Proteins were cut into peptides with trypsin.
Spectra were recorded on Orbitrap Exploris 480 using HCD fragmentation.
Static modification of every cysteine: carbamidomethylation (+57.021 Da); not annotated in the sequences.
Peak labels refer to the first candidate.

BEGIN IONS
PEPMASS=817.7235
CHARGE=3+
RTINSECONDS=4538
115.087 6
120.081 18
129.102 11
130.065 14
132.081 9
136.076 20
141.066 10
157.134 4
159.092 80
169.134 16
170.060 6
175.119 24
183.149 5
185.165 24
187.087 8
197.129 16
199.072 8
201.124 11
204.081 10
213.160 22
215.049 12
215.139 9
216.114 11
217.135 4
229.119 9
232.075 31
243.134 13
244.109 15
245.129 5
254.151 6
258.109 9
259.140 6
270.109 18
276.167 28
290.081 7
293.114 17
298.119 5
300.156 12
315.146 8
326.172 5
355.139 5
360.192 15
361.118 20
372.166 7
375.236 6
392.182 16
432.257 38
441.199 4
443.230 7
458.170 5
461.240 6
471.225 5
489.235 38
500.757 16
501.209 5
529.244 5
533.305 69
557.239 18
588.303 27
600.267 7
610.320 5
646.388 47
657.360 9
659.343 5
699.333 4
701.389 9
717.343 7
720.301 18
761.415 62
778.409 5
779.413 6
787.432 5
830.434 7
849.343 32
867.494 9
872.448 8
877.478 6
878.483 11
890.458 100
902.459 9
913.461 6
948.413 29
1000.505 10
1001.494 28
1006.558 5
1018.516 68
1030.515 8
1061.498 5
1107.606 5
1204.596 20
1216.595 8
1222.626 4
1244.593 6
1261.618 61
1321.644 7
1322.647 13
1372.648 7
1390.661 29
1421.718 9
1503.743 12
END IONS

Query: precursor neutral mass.
2450.149 Da = 3 × (m/z − 1.00728).

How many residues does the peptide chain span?
Length: 21 residues.

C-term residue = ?
Arginine, symbol R.

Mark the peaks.
136.076: immonium Y, 159.092: immonium W, 169.134: internal PV-CO, 175.119: y1, 185.165: internal VI-CO, 197.129: internal PV, 201.124: internal VT, 204.081: a2, 213.160: internal VI, 215.139: internal IT, 216.114: internal GW-CO, 229.119: internal EV, 232.075: b2, 243.134: internal IE, 244.109: internal GW, 258.109: internal QE, 259.140: y2-NH3, 276.167: y2, 290.081: internal CE, 293.114: internal YE, 300.156: internal IEG, 315.146: internal WQ, 326.172: internal EPV, 360.192: internal PVY, 361.118: b3, 372.166: internal GWQ, 375.236: y3, 392.182: internal VYE, 432.257: y4, 458.170: b4, 489.235: internal EPVY, 500.757: y9-H2O++, 501.209: internal EGWQ, 529.244: a5, 533.305: y5, 557.239: b5, 588.303: internal PVYEV, 646.388: y6, 701.389: internal PVYEVI, 720.301: b6, 761.415: y7, 849.343: b7, 872.448: y8-H2O, 890.458: y8, 948.413: b8, 1000.505: y9-H2O, 1001.494: y9-NH3, 1018.516: y9, 1061.498: b9, 1204.596: y10, 1244.593: y11-NH3, 1261.618: y11, 1372.648: y12-H2O, 1390.661: y12, 1503.743: y13

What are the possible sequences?
ACEPVYEVIEGWQEDITGVTR
Est. probability: 99%

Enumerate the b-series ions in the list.
b2, b3, b4, b5, b6, b7, b8 and b9.